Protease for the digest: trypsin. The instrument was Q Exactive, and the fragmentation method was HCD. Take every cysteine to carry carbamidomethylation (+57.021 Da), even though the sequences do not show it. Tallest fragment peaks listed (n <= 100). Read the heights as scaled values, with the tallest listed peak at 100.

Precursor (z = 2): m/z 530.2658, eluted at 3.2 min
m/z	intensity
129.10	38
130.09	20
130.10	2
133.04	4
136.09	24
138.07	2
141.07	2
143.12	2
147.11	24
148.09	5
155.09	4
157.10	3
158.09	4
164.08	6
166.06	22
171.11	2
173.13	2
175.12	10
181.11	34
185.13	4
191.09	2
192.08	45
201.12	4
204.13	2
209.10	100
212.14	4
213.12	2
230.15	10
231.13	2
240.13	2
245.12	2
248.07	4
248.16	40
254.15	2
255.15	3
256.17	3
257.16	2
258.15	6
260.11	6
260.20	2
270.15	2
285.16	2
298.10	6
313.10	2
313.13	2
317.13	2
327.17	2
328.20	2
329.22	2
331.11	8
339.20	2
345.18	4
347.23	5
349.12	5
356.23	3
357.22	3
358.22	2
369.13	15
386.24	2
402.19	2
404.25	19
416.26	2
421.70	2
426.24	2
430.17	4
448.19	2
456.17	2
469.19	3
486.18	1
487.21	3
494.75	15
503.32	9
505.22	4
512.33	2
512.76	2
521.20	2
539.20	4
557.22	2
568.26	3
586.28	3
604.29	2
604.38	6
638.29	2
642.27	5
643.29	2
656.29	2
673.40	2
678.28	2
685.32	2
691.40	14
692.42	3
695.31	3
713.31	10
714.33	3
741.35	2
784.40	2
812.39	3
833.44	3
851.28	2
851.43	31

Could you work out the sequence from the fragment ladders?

The uncharged mass of the precursor at m/z 530.2658 (2+) is 1058.517 Da.

Here is the y series, read from the C-terminus and starting from water plus a proton (19.018):
y1 147.11: +128.09 = K
y2 248.16: +101.05 = T
y3 347.23: +99.07 = V
y4 404.25: +57.02 = G
y5 503.32: +99.07 = V
y7 691.40: +188.08 = perhaps G + M, or S + T (order unknown)
y8 851.43: +160.03 = C(+57.02)
Remaining mass between the last y ion and MH+: 208.09 = perhaps A + H (order unknown)

b series (read from the N-terminus; start 1.007, a proton):
b2 209.10: +208.09 = perhaps A + H (order unknown)
b3 369.13: +160.03 = C(+57.02)
b4 456.17: +87.04 = S
b(n) 713.31: +257.14 = perhaps E + K, or R + T (order unknown)
Gap from the last b ion to MH+ - H2O: 328.20 = a stretch of undetermined residues

Given the precursor mass, the b ion at 456.17 and the y ion at 503.32 break bonds that are 101.04 apart: T

Combined: [208.09]CSTVGVTK. These steps give only the mass of each gap.

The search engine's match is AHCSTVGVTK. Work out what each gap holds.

Gap 208.09 -> AH (208.096)
The peptide's calculated mass is 1058.518 Da.

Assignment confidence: 0.99
Assigned peaks: y1-H2O = 129.10, y1-NH3 = 130.09, C(cam) immonium = 133.04, y1 = 147.11, internal-VG = 157.10, internal-TV-CO = 173.13, a2 = 181.11, b2-H2O = 191.09, internal-TV = 201.12, b2 = 209.10, y2-H2O = 230.15, y2-NH3 = 231.13, internal-TVG-H2O = 240.13, internal-CS = 248.07, y2 = 248.16, internal-VGV = 256.17, internal-TVG = 258.15, internal-HC = 298.10, y3-H2O = 329.22, internal-CST-H2O = 331.11, internal-STVG = 345.18, y3 = 347.23, internal-CST = 349.12, b3 = 369.13, y4-H2O = 386.24, y4 = 404.25, internal-CSTV = 448.19, b4 = 456.17, y9²⁺ = 494.75, y5 = 503.32, b5-H2O = 539.20, y7 = 691.40, b7 = 713.31, y8 = 851.43